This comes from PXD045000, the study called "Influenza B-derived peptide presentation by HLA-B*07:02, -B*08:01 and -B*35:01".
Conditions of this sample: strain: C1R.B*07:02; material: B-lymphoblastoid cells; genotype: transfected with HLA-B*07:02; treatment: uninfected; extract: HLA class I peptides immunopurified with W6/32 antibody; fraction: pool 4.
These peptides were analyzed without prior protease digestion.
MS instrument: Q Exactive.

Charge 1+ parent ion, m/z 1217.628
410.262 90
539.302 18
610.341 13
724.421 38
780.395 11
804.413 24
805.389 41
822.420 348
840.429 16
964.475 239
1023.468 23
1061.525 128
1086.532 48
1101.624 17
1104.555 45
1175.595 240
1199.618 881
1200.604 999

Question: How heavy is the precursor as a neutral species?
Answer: Take the m/z, subtract 1.00728, multiply what remains by 1, and you get 1216.621 Da.

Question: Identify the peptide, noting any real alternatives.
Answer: RPREAPDTYL (firm, 99%)

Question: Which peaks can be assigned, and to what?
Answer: 964.475 y8; 1061.525 y9; 410.262 b3; 539.302 b4; 610.341 b5; 822.420 b7; 1086.532 b9; 804.413 b7-H2O; 805.389 b7-NH3; 1199.618 p-H2O; 1200.604 p-NH3

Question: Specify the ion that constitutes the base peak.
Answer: That peak, m/z 1200.604, is p-NH3: the whole peptide after loss of ammonia.

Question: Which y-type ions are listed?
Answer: y8 and y9.